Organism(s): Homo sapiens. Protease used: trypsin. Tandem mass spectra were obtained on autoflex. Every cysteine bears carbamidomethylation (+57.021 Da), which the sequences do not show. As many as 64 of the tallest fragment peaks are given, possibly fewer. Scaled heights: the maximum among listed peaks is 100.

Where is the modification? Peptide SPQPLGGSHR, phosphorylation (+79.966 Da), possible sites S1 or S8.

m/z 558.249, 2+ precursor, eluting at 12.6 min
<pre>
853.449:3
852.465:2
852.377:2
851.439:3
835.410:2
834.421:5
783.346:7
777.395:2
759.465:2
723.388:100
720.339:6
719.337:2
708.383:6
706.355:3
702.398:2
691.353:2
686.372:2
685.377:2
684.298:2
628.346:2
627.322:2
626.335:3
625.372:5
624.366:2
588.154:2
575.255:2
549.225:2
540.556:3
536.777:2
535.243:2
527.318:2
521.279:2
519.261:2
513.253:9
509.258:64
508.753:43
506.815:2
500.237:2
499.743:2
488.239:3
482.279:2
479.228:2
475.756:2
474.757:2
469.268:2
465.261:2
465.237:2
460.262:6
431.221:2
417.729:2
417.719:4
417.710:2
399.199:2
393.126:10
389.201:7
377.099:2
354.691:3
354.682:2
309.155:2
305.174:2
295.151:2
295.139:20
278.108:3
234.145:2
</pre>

Site: S1. Peptide: S[+79.9663]PQPLGGSHR. Fits S1, not S8: y5 at 513.253, y6 at 626.335 and y7 at 723.388.

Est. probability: 99%
Fragment ions: 513.25 y5, 626.34 y6, 723.39 y7, 851.44 y8, 474.76 y9^2, 295.15 y2-NH3, 834.42 y8-NH3, 417.71 y8-NH3^2, 295.14 b3-H3PO4, 706.36 b8-H3PO4, 509.26 precursor-H3PO4^2